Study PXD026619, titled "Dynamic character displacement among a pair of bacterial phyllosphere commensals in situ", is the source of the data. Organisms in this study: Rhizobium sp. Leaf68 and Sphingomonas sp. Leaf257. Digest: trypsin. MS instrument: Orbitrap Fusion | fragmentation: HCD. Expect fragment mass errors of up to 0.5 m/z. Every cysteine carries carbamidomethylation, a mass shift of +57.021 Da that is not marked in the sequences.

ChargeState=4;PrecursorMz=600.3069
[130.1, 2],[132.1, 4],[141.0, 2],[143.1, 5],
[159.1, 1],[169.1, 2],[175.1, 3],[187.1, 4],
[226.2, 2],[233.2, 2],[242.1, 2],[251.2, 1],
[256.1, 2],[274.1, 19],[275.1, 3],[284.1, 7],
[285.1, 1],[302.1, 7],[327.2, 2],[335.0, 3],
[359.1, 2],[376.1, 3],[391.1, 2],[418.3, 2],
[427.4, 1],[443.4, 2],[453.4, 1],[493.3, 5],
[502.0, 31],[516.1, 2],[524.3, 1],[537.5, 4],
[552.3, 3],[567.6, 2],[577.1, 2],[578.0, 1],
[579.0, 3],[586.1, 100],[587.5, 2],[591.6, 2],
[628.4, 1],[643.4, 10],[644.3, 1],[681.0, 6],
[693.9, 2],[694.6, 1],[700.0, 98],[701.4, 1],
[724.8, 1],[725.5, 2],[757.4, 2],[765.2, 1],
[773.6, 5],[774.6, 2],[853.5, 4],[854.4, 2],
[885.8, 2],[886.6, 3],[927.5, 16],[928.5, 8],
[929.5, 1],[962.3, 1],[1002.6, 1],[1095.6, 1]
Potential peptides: {"DWGIRPQPYDPAPGFAEAVRR": "almost certain"}
PTMs: none
Theoretical neutral mass: 2397.1978 Da
Explained intensity: 71%
Backbone bonds with an ion: 8 of 20
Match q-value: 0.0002
Neutral mass: 2397.198 Da
What each peak is: [(175.1, "y1"), (274.1, "a2"), (284.1, "b2-H2O"), (302.1, "b2"), (359.1, "b3"), (391.1, "y11(3+)"), (502.0, "y9(2+)"), (516.1, "y14(3+)"), (537.5, "y10(2+)"), (586.1, "y11(2+)"), (643.4, "y12(2+) or y17(3+)"), (700.0, "y19(3+)"), (773.6, "y14(2+)"), (853.5, "b7"), (854.4, "b7 13C"), (885.8, "y16(2+)")]